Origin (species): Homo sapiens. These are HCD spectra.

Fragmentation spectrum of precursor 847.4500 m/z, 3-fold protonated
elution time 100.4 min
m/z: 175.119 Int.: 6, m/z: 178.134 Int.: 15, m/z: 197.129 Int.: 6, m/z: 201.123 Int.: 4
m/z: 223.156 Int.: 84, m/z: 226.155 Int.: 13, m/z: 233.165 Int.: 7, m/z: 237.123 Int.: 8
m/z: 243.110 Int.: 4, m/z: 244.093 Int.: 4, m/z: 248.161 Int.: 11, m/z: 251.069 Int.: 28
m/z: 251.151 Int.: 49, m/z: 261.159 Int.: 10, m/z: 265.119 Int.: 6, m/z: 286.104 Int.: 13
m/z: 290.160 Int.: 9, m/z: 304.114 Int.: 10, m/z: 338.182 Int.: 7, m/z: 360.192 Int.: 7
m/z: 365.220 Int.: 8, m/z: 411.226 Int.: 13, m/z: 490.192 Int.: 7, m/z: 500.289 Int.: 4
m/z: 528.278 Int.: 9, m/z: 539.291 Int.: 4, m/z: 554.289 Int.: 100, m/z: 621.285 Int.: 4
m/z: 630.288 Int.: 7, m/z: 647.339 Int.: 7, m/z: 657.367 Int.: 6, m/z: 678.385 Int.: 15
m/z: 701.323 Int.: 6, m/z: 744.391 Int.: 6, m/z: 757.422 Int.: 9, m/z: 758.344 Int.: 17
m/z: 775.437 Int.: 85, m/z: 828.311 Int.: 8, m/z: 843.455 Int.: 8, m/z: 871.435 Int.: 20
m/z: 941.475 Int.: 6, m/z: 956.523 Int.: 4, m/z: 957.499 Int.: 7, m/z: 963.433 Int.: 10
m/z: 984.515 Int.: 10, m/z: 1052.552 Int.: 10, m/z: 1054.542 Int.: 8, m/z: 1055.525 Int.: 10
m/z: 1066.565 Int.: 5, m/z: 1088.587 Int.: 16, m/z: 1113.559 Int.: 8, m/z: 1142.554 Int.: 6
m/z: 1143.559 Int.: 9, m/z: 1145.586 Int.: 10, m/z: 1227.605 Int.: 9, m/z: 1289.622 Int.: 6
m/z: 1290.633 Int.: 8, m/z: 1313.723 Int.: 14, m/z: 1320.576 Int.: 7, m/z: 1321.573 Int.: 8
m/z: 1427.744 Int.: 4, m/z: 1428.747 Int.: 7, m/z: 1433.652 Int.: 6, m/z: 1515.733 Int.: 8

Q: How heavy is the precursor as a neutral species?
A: The calculation (m/z − 1.00728) × 3 returns 2539.328 Da.

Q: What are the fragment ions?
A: 248.161 -> y2+ +TK | 411.226 -> y3+ +Y | 678.385 -> y6+ +PGL | 775.437 -> y7+ +P | 1088.587 -> y10+ +NQA | 1313.723 -> y12+ +PK | 657.367 -> y12++ | 1145.586 -> y21++ | 251.151 -> b2+ +HI | 338.182 -> b3+ +S | 630.288 -> b5+ +YE | 701.323 -> b6+ +A | 758.344 -> b7+ +G | 871.435 -> b8+ +I | 984.515 -> b9+ +L | 1113.559 -> b10+ +E | 1227.605 -> b11+ +N | 757.422 -> y7-H2O+ | 956.523 -> y9-H2O+ | 957.499 -> y9-NH3+ | 223.156 -> a2+ | 201.123 -> internal IS | 226.155 -> internal PK | 237.123 -> internal YT-CO | 243.110 -> internal NQ | 244.093 -> internal EN | 265.119 -> internal YT | 365.220 -> internal PPGL | 539.291 -> internal PKNQA

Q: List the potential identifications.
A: HISYEAGILENPKNQAPPGLYTK
Match probability: 99%

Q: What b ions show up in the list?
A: b2, b3, b5, b6, b7, b8, b9, b10 and b11.

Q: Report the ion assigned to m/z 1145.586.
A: The peak at m/z 1145.586 is y21++: the last 21 residues (SYEAGILENPKNQAPPGLYTK), charge 2+.

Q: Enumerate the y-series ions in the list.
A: y2, y3, y6, y7, y10, y12 and y21.